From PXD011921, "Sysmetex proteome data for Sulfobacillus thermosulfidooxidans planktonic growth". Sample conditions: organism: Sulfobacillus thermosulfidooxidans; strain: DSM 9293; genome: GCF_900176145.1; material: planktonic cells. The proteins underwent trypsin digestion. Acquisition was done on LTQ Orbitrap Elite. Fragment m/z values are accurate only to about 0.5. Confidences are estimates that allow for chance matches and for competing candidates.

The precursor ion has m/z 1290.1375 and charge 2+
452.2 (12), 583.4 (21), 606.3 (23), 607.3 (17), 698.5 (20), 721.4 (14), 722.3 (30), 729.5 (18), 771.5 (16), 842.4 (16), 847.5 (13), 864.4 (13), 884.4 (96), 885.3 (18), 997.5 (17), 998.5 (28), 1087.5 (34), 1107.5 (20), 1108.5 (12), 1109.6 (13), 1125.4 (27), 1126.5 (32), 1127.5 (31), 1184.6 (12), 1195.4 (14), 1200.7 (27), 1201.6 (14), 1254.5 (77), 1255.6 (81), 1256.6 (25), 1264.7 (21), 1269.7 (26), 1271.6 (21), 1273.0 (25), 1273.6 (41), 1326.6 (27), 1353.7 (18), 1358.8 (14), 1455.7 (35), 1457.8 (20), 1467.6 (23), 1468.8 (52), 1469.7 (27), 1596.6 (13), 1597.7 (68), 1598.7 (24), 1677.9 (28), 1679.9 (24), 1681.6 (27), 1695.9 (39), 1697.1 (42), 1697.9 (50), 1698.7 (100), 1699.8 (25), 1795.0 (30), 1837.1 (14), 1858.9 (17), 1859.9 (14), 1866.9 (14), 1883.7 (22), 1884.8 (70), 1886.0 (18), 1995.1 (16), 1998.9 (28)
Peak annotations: y5 (606.3); y6 (721.4); y7 (884.4); y8 (997.5); y9 (1125.4); y10 (1254.5); y11 (1353.7); y12 (1467.6); y13 (1596.6); y14 (1697.9); y15 (1883.7); b5 (583.4); b14 (1695.9); b15 (1858.9); y9-H2O (1107.5); y15-NH3 (1866.9); b4-H2O (452.2); b7-H2O (864.4); b14-H2O (1677.9); y7 isotope (885.3); y9-H2O isotope (1108.5); b15 isotope (1859.9)
Proposed sequence: EIVQLLWTENVEQIYDAMQEK (99%)
PTMs: none; Formula: C115H179N27O38S; Calculated monoisotopic mass: 2578.2625 Da; Precursor error: -0.8 ppm; Backbone bonds with an ion: 12 of 20; Stretches of unproven order: E1-L5, A17-K21